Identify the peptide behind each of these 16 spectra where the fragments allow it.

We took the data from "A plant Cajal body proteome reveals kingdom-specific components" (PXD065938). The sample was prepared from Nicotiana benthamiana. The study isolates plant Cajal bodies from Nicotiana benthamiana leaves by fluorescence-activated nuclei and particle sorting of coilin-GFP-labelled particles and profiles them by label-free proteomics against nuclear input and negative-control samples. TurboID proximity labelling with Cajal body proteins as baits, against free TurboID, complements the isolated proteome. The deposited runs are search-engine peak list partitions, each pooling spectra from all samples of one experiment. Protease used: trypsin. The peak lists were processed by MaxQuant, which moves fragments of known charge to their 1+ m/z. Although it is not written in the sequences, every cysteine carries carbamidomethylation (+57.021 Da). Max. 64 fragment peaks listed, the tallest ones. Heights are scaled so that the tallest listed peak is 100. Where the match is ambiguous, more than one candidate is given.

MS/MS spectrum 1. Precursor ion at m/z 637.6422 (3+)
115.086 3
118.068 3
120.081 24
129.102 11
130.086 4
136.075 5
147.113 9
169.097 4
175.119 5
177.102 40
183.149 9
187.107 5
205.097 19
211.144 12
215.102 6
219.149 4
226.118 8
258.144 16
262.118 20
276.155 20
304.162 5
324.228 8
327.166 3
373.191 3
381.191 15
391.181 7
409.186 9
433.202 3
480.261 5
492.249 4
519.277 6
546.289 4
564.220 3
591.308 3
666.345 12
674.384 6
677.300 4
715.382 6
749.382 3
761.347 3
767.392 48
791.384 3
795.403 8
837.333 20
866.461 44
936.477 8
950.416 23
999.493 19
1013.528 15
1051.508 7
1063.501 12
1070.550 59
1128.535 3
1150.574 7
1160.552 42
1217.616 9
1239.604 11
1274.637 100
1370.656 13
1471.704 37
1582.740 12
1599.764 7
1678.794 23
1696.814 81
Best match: VDPQTGYVDFDKLEER - 0.99
Backbone bonds with an ion: 12 of 15
Assigned peaks:
  175.12 y_1
  304.16 y_2
  433.20 y_3
  546.29 y_4
  674.38 y_5
  936.48 y_7
  1051.51 y_8
  1150.57 y_9
  1370.66 y_11
  1471.70 y_12
  1599.76 y_13
  1696.81 y_14
  215.10 b_2
  761.35 b_7
  1582.74 y_13-NH3
  791.38 y_13-H2O++
  1678.79 y_14-H2O
  187.11 a_2
  327.17 int. PQT
  120.08 F immonium
  136.08 Y immonium

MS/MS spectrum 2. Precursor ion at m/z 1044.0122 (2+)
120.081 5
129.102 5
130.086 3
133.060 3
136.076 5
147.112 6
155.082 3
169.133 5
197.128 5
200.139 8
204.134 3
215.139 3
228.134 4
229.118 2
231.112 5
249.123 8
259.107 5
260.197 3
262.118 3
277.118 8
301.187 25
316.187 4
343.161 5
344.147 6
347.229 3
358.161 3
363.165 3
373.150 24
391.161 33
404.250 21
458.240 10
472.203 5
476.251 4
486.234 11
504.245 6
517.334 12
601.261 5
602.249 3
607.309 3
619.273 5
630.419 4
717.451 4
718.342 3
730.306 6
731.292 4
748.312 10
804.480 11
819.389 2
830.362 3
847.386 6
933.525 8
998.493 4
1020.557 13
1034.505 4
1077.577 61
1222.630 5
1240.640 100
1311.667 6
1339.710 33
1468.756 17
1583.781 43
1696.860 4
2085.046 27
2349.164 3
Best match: EFNIDEVYGSESSIIGSLK - 0.99
Backbone bonds with an ion: 17 of 18
Assigned peaks:
  147.11 y_1
  260.20 y_2
  347.23 y_3
  404.25 y_4
  517.33 y_5
  630.42 y_6
  717.45 y_7
  804.48 y_8
  933.53 y_9
  1020.56 y_10
  1077.58 y_11
  1240.64 y_12
  1339.71 y_13
  1468.76 y_14
  1583.78 y_15
  1696.86 y_16
  277.12 b_2
  391.16 b_3
  504.25 b_4
  619.27 b_5
  748.31 b_6
  847.39 b_7
  129.10 y_1-H2O
  130.09 y_1-NH3
  1222.63 y_12-H2O
  259.11 b_2-H2O
  373.15 b_3-H2O
  486.23 b_4-H2O
  601.26 b_5-H2O
  602.25 b_5-NH3
  730.31 b_6-H2O
  731.29 b_6-NH3
  830.36 b_7-NH3
  249.12 a_2
  363.17 a_3
  476.25 a_4
  819.39 a_7
  200.14 int. NI-CO
  228.13 int. NI
  229.12 int. ID
  262.12 int. FN
  343.16 int. NID
  344.15 int. DEV
  358.16 int. IDE
  472.20 int. NIDE
  120.08 F immonium
  136.08 Y immonium

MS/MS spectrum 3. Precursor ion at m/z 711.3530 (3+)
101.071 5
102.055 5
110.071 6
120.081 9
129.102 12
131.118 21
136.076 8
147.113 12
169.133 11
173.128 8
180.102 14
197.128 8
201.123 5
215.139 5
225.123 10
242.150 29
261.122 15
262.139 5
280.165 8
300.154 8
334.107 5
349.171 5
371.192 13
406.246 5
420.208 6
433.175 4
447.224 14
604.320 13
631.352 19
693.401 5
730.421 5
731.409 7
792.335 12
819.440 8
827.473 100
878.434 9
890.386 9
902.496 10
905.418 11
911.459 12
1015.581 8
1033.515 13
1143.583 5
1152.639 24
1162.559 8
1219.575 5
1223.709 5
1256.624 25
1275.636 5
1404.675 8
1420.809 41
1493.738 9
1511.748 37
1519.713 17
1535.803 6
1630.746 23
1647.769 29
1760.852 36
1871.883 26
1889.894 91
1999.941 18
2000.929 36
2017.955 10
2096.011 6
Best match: IM[Oxidation]FNVPGTPFTPHDTNSLK - 0.90
Backbone bonds with an ion: 4 of 18
Assigned peaks:
  147.11 y_1
  911.46 y_8
  1256.62 y_11
  1511.75 y_14
  129.10 y_1-H2O
  447.22 y_8-H2O++
  1493.74 y_14-H2O
  197.13 b_2-CH4SO
  110.07 H immonium
  120.08 F immonium
Probable second peptide in the scan: LQEIQDELEKINEEASDK, charge 3, m/z 711.02; its peaks: b_2 242.15, y_2 262.14, y_3 349.17, b_3 371.19, y_4 420.21, y_7 792.34, y_8 905.42, y_9 1033.52, y_10 1162.56, y_11 1275.64, y_12 1404.68, y_13 1519.71, y_14 1647.77, y_15 1760.85, y_16 1889.89, y_17 2017.96

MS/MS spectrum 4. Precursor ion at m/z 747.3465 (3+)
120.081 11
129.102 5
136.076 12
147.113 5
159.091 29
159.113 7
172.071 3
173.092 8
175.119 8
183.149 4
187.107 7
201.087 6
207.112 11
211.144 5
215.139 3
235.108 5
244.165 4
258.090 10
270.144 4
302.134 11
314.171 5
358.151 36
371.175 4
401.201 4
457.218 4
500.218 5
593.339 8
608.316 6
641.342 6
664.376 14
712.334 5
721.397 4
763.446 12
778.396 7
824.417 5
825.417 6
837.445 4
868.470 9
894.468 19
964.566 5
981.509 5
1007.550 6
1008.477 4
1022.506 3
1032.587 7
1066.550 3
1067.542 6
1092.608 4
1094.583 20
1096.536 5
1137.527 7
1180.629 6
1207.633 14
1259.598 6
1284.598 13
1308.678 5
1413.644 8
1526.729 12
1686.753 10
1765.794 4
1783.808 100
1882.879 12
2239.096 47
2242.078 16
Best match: NGWVPCLEFETEHGFVYR - 0.99
Backbone bonds with an ion: 11 of 17
Assigned peaks:
  175.12 y_1
  641.34 y_5
  778.40 y_6
  1137.53 y_9
  1284.60 y_10
  1413.64 y_11
  1526.73 y_12
  1686.75 y_13
  1783.81 y_14
  1882.88 y_15
  172.07 b_2
  358.15 b_3
  457.22 b_4
  1765.79 y_14-H2O
  258.09 int. PC
  371.18 int. PCL
  500.22 int. PCLE
  120.08 F immonium
  136.08 Y immonium
  159.09 W immonium

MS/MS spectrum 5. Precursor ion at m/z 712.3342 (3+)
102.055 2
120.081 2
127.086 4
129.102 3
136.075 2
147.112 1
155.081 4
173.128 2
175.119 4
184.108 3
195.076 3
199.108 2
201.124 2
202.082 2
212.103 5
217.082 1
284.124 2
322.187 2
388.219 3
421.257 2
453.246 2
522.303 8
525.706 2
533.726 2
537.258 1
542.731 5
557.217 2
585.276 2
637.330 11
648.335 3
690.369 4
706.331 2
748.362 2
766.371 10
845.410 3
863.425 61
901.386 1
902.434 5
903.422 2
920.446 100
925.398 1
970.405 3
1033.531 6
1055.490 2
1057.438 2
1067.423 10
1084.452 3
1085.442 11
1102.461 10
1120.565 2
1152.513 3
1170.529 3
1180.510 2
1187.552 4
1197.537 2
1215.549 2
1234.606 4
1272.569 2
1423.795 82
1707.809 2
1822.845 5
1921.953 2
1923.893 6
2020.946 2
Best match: NPTDEKESNSIGPEDTVFR - 0.99
Backbone bonds with an ion: 16 of 18
Assigned peaks:
  175.12 y_1
  322.19 y_2
  421.26 y_3
  522.30 y_4
  637.33 y_5
  766.37 y_6
  863.43 y_7
  920.45 y_8
  1033.53 y_9
  1120.57 y_10
  1234.61 y_11
  1707.81 y_15
  1822.85 y_16
  1923.89 y_17
  2020.95 y_18
  212.10 b_2
  557.22 b_5
  901.39 b_8
  1102.46 b_10
  1215.55 b_11
  1272.57 b_12
  748.36 y_6-H2O
  845.41 y_7-H2O
  902.43 y_8-H2O
  903.42 y_8-NH3
  195.08 b_2-NH3
  1084.45 b_10-H2O
  1085.44 b_10-NH3
  542.73 b_10-H2O++
  1197.54 b_11-H2O
  184.11 a_2
  1187.55 a_11
  706.33 prec-H2O+++
  127.09 int. GP-CO
  155.08 int. GP
  173.13 int. SI-CO
  199.11 int. PT
  201.12 int. SI
  202.08 int. SN
  217.08 int. TD
  284.12 int. GPE
  102.06 E immonium
  120.08 F immonium

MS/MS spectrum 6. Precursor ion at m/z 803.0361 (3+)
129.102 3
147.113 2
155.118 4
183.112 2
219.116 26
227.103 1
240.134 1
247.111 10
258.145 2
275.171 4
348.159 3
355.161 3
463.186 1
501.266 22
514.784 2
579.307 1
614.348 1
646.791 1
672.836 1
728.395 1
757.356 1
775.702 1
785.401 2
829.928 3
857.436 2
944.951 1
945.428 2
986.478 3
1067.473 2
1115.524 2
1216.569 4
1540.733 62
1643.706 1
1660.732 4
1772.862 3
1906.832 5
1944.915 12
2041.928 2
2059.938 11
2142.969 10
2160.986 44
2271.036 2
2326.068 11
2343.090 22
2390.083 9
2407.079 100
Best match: M[Oxidation]VTDGDDKANKTEEENIPEQK - 0.99
Backbone bonds with an ion: 14 of 20
Assigned peaks:
  147.11 y_1
  275.17 y_2
  501.27 y_4
  614.35 y_5
  728.40 y_6
  857.44 y_7
  986.48 y_8
  1115.52 y_9
  1216.57 y_10
  672.84 y_11++
  1772.86 y_15
  1944.92 y_17
  2059.94 y_18
  2160.99 y_19
  247.11 b_2
  348.16 b_3
  463.19 b_4
  646.79 b_12++
  1906.83 b_17
  129.10 y_1-H2O
  258.15 y_2-NH3
  2041.93 y_18-H2O
  2142.97 y_19-H2O
  183.11 b_2-CH4SO
  219.12 a_2
  2407.08 prec
  227.10 int. PE
  355.16 int. PEQ

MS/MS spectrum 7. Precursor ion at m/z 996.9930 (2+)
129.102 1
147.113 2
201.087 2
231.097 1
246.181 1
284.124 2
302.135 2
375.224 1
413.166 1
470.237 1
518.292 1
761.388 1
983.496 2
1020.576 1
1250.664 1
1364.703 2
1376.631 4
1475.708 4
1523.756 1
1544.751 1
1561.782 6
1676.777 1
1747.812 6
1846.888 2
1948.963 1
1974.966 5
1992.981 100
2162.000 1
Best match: TRPDIFGTTEEEVSNAVK - 0.90
Backbone bonds with an ion: 6 of 17
Assigned peaks:
  147.11 y_1
  246.18 y_2
  518.29 y_5
  1523.76 y_14
  470.24 b_4
  1376.63 b_12
  1475.71 b_13
  1676.78 b_15
  1747.81 b_16
  1846.89 b_17
  129.10 y_1-H2O
  1992.98 prec

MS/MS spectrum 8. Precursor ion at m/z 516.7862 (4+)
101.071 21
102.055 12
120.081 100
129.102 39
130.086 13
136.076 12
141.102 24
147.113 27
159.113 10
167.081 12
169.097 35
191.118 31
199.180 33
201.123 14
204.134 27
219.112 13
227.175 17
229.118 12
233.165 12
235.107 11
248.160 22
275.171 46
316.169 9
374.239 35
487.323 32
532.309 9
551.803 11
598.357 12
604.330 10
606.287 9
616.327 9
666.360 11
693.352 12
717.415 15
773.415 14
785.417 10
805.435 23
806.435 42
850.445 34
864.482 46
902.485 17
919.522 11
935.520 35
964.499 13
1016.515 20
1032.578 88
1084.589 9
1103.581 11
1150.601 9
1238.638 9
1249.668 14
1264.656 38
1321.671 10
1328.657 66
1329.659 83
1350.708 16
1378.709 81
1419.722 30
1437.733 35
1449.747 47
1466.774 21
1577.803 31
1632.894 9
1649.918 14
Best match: LDSVPRPHLSFEAQLVAGK - 0.99
Backbone bonds with an ion: 12 of 18
Assigned peaks:
  147.11 y_1
  204.13 y_2
  275.17 y_3
  374.24 y_4
  487.32 y_5
  1649.92 y_15
  229.12 b_2
  902.49 b_8
  551.80 b_10++
  1249.67 b_11
  1378.71 b_12
  1449.75 b_13
  1577.80 b_14
  129.10 y_1-H2O
  130.09 y_1-NH3
  598.36 y_6-NH3
  1632.89 y_15-NH3
  1084.59 b_10-H2O
  616.33 b_11-H2O++
  201.12 a_2
  1350.71 a_12
  101.07 Q immonium
  102.06 E immonium
  120.08 F immonium

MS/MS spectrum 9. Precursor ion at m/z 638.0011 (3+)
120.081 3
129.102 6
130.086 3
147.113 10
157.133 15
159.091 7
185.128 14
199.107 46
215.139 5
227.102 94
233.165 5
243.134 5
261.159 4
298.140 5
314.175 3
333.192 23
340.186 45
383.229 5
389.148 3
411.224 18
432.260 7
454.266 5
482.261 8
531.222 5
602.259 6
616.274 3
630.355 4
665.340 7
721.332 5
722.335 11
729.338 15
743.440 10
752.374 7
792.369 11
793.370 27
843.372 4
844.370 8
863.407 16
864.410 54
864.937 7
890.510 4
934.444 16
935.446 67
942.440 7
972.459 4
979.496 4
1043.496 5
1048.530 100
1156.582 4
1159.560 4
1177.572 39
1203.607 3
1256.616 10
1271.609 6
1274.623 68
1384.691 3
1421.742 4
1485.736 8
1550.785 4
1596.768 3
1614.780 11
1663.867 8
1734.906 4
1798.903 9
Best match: LALETIDLAKDPYFM[Oxidation]R - 0.90
Backbone bonds with an ion: 11 of 15
Assigned peaks:
  729.34 y_5
  844.37 y_6
  972.46 y_7
  1043.50 y_8
  1156.58 y_9
  1271.61 y_10
  1384.69 y_11
  1485.74 y_12
  1614.78 y_13
  1798.90 y_15
  185.13 b_2
  665.34 y_5-CH4SO
  979.50 y_8-CH4SO
  1421.74 y_12-CH4SO
  1550.79 y_13-CH4SO
  1596.77 y_13-H2O
  1663.87 y_14-CH4SO
  1734.91 y_15-CH4SO
  157.13 a_2
  120.08 F immonium

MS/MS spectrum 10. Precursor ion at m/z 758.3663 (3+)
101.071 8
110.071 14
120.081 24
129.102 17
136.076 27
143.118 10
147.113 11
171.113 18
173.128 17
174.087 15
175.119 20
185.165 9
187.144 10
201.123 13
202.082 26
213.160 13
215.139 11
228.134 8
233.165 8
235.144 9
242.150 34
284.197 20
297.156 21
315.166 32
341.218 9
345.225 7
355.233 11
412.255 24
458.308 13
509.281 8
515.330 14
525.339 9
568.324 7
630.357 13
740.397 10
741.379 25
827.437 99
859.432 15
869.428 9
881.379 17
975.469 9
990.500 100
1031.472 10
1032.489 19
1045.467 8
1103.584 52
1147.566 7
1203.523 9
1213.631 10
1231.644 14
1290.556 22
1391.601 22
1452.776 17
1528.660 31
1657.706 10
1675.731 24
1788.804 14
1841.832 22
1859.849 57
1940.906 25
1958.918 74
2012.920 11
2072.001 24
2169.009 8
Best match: NSIVAIFHTSGDGDNDDAVVAR - 0.99
Backbone bonds with an ion: 15 of 21
Assigned peaks:
  175.12 y_1
  345.23 y_3
  515.33 y_5
  630.36 y_6
  859.43 y_8
  1031.47 y_10
  1203.52 y_12
  1290.56 y_13
  1391.60 y_14
  1528.66 y_15
  1675.73 y_16
  1788.80 y_17
  1859.85 y_18
  1958.92 y_19
  2072.00 y_20
  202.08 b_2
  315.17 b_3
  1657.71 y_16-H2O
  1841.83 y_18-H2O
  1940.91 y_19-H2O
  297.16 b_3-H2O
  174.09 a_2
  143.12 int. VA-CO
  171.11 int. VA
  173.13 int. SI-CO
  185.17 int. IV-CO
  201.12 int. SI
  213.16 int. IV
  284.20 int. IVA
  341.22 int. AVVA
  110.07 H immonium
  120.08 F immonium

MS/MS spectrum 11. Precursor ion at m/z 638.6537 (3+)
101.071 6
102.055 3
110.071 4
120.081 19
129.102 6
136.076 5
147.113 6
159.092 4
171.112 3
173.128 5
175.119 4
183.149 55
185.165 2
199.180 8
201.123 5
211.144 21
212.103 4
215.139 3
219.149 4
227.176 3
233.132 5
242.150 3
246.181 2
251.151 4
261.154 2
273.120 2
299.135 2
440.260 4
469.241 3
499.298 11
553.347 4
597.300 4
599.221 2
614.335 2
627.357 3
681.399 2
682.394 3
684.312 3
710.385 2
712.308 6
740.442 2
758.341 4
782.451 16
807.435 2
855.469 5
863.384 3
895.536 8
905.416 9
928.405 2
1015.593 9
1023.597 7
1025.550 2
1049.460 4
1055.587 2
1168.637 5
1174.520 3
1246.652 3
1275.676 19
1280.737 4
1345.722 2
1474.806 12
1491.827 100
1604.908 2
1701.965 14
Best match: HEGM[Oxidation]QIFSIDIQPGGLR - 0.90
Backbone bonds with an ion: 8 of 16
Assigned peaks:
  175.12 y_1
  499.30 y_5
  627.36 y_6
  740.44 y_7
  855.47 y_8
  1055.59 y_10
  599.22 b_5
  712.31 b_6
  1174.52 b_10
  928.41 b_8-H2O
  684.31 a_6
  101.07 Q immonium
  102.06 E immonium
  110.07 H immonium
  120.08 F immonium

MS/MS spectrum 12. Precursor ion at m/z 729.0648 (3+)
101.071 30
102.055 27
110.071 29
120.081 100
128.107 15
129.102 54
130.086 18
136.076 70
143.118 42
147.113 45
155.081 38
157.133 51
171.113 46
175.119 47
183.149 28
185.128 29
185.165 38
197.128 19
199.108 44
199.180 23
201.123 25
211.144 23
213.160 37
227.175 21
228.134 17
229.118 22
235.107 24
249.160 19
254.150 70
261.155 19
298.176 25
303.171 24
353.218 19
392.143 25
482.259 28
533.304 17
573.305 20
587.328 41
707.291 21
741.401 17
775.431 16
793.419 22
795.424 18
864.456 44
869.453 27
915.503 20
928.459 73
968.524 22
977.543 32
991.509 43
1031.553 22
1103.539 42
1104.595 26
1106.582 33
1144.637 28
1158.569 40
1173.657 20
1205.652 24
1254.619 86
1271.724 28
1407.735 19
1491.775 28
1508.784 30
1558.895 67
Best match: KFEPAPAQVLLSEEITGSLR - 0.90
Backbone bonds with an ion: 9 of 19
Assigned peaks:
  175.12 y_1
  533.30 y_5
  775.43 y_7
  991.51 y_9
  1104.60 y_10
  573.31 b_5
  741.40 b_7
  869.45 b_8
  968.52 b_9
  101.07 Q immonium
  102.06 E immonium
  120.08 F immonium

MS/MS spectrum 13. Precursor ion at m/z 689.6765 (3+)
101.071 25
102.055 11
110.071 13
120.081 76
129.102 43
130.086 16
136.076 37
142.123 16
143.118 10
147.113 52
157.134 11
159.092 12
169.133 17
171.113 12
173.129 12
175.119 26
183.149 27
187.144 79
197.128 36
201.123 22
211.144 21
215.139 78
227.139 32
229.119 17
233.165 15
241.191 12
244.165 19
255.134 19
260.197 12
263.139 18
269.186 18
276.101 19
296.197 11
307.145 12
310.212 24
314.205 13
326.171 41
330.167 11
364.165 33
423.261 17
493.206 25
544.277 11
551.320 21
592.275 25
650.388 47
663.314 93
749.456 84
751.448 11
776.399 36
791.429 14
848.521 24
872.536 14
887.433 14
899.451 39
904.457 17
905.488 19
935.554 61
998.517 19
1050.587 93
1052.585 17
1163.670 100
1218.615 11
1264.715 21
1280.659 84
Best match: LPIDTFETVM[Oxidation]QLAVEGCK - 0.99
Backbone bonds with an ion: 9 of 17
Assigned peaks:
  147.11 y_1
  307.15 y_2
  364.17 y_3
  493.21 y_4
  592.28 y_5
  663.31 y_6
  776.40 y_7
  904.46 y_8
  211.14 b_2
  129.10 y_1-H2O
  130.09 y_1-NH3
  887.43 y_8-NH3
  899.45 b_8-H2O
  998.52 b_9-H2O
  183.15 a_2
  326.17 int. PID
  330.17 int. IDT
  101.07 Q immonium
  102.06 E immonium
  120.08 F immonium

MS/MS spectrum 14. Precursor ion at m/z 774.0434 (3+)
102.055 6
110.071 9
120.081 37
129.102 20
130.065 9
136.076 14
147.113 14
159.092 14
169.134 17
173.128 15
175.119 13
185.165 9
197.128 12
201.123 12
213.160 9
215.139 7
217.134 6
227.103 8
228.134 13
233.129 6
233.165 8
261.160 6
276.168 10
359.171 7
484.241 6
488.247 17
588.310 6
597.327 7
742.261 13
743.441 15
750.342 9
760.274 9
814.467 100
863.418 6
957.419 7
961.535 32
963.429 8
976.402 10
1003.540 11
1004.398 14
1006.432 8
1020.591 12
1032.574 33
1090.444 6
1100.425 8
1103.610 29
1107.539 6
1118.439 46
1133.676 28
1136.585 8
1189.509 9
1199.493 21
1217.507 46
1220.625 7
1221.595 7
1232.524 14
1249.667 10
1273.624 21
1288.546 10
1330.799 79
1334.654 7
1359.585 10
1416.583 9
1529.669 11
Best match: EVSHM[Oxidation]CPFNVAAFPDSLAIAK - 0.90
Backbone bonds with an ion: 8 of 20
Assigned peaks:
  147.11 y_1
  814.47 y_8
  961.54 y_9
  1032.57 y_10
  1103.61 y_11
  760.27 b_6
  1004.40 b_8
  1118.44 b_9
  1217.51 b_10
  1288.55 b_11
  1359.59 b_12
  129.10 y_1-H2O
  742.26 b_6-H2O
  1100.43 b_9-H2O
  1199.49 b_10-H2O
  102.06 a_1
  201.12 a_2
  976.40 a_8
  1090.44 a_9
  1189.51 a_10
  359.17 int. PFN
  484.24 int. PDSLA
  597.33 int. PDSLAI
  110.07 H immonium
  120.08 F immonium

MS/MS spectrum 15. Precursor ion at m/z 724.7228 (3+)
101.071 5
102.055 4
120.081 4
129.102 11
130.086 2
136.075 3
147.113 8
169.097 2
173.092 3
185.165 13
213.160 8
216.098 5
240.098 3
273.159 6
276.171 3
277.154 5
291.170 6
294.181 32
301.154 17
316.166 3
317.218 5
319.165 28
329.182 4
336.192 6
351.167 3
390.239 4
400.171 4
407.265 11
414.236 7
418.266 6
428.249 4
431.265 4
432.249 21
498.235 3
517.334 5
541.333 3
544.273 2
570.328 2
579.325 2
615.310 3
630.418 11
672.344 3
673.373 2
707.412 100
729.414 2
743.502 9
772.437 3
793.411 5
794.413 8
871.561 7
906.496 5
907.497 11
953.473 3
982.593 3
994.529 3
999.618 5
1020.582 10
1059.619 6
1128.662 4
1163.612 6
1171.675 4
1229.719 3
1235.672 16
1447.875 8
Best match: EAPAFVEQATEQQIIVTGIK - 0.50; EAPAFVEQATEQQILVTGIK - 0.50
I/L variants: identical fragment masses.
Assigned peaks for the leading candidate:
  147.11 y_1
  317.22 y_3
  418.27 y_4
  517.33 y_5
  630.42 y_6
  743.50 y_7
  871.56 y_8
  999.62 y_9
  1128.66 y_10
  1229.72 y_11
  615.31 b_6
  129.10 y_1-H2O
  130.09 y_1-NH3
  982.59 y_9-NH3
  351.17 b_4-H2O
  498.24 b_5-H2O
  102.06 a_1
  173.09 a_2
  101.07 Q immonium
  120.08 F immonium

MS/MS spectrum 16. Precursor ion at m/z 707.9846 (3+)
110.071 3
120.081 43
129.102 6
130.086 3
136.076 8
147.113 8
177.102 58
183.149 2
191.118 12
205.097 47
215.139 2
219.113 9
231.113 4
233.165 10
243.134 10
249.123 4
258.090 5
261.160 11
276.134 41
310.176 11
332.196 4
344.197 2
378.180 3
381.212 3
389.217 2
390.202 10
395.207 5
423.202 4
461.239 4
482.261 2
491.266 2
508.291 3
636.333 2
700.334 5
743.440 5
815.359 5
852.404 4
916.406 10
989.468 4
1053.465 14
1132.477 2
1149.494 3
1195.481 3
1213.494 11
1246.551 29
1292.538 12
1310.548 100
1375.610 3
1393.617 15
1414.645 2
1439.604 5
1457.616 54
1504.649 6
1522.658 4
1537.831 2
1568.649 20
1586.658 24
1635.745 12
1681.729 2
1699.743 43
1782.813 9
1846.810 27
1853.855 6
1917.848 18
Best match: GFAFLEFPCHTDAM[Oxidation]TAYK - 0.99
Backbone bonds with an ion: 15 of 17
Assigned peaks:
  147.11 y_1
  310.18 y_2
  381.21 y_3
  482.26 y_4
  700.33 y_6
  815.36 y_7
  916.41 y_8
  1053.47 y_9
  1213.49 y_10
  1310.55 y_11
  1457.62 y_12
  1586.66 y_13
  1699.74 y_14
  1846.81 y_15
  1917.85 y_16
  205.10 b_2
  276.13 b_3
  423.20 b_4
  129.10 y_1-H2O
  130.09 y_1-NH3
  636.33 y_6-CH4SO
  852.40 y_8-CH4SO
  989.47 y_9-CH4SO
  1149.49 y_10-CH4SO
  1195.48 y_10-H2O
  1246.55 y_11-CH4SO
  1292.54 y_11-H2O
  1393.62 y_12-CH4SO
  1439.60 y_12-H2O
  1522.66 y_13-CH4SO
  1568.65 y_13-H2O
  1635.75 y_14-CH4SO
  1681.73 y_14-H2O
  1782.81 y_15-CH4SO
  1853.86 y_16-CH4SO
  177.10 a_2
  395.21 a_4
  191.12 int. FA-CO
  215.14 int. LE-CO
  219.11 int. FA
  233.17 int. FL-CO
  243.13 int. LE
  258.09 int. PC
  261.16 int. FL
  332.20 int. AFL
  390.20 int. FLE
  461.24 int. AFLE
  110.07 H immonium
  120.08 F immonium
  136.08 Y immonium